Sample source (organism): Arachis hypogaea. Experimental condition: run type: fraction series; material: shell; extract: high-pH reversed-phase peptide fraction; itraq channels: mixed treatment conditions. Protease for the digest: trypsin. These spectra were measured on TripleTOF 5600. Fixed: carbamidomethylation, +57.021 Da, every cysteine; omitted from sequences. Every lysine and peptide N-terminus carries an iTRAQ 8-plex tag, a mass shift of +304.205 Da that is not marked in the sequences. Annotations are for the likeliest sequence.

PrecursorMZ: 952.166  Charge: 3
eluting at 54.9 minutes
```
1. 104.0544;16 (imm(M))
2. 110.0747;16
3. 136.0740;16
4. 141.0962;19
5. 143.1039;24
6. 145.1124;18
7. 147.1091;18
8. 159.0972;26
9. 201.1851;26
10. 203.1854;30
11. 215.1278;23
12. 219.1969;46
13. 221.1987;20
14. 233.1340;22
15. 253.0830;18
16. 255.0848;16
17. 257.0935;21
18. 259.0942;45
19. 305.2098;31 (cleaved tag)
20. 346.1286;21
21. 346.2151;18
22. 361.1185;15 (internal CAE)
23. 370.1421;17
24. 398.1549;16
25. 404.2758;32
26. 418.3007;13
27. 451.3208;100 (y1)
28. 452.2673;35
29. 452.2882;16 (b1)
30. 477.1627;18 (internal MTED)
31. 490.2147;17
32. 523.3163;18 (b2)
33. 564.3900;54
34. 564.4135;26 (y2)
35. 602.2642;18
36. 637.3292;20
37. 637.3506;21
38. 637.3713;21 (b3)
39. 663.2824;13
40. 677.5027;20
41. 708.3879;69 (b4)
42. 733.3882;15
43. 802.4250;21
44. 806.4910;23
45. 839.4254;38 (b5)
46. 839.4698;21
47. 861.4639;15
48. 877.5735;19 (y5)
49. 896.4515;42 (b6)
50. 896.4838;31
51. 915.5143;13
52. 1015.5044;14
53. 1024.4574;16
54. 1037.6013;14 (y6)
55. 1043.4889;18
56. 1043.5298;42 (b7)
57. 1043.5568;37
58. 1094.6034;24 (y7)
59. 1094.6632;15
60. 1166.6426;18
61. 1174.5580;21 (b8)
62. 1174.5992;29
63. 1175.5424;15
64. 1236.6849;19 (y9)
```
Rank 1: FANAMGFMTEDVAAGCAEILK [99%]
Elemental formula: C111[13C]14H200N30[15N]2O37S3 | Bond coverage: 14 of 20 | Order not fixed by the main ion series: T9-V12, A17-I19